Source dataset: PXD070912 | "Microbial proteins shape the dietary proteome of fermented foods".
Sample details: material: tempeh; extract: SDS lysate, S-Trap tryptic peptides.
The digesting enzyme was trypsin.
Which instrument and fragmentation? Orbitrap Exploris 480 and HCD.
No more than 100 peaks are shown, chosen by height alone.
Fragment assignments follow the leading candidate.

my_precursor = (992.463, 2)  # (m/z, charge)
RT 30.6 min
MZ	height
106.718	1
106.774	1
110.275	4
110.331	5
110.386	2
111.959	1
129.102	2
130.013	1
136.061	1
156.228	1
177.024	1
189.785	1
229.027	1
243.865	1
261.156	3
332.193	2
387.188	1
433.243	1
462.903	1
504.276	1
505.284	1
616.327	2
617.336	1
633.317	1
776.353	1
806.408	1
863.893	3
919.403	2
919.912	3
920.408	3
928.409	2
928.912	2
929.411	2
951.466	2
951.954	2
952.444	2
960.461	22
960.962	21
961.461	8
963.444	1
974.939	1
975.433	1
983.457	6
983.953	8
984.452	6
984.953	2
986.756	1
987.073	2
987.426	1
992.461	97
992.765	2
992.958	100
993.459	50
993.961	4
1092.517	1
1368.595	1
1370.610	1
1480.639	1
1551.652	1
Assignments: 129.102 = y1-H2O, 261.156 = y2, 332.193 = y3, 387.188 = b3, 433.243 = y4, 504.276 = y5, 616.327 = b5, 633.317 = y6, 776.353 = b14++, 863.893 = y16++, 919.403 = b17++, 919.912 = y17-NH3++, 920.408 = y17-NH3++ isotope, 928.409 = y17++, 928.912 = y17++ isotope, 929.411 = y17++ 2nd isotope, 960.461 = precursor-CH4SO++, 960.962 = precursor-CH4SO++ isotope, 961.461 = precursor-CH4SO++ 2nd isotope, 963.444 = b8, 983.457 = precursor-H2O++, 983.953 = precursor-NH3++, 984.452 = precursor-NH3++ isotope, 984.953 = precursor-NH3++ 2nd isotope, 992.461 = precursor++, 992.958 = precursor++ isotope, 993.459 = precursor++ 2nd isotope, 993.961 = precursor++ 3rd isotope, 1092.517 = y11, 1368.595 = y13, 1480.639 = b13
Peptide: KEETKEM[Oxidation]ASETAEATANK
Certainty: secure, 99%
Calculated mass: 1982.9103 Da
Share of listed intensity explained: 89%
Cleavages seen: 12 of 17
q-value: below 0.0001
Neutral mass: 1982.911 Da
Order not fixed by the main ion series: T4-K5, E6-M7, S9-A12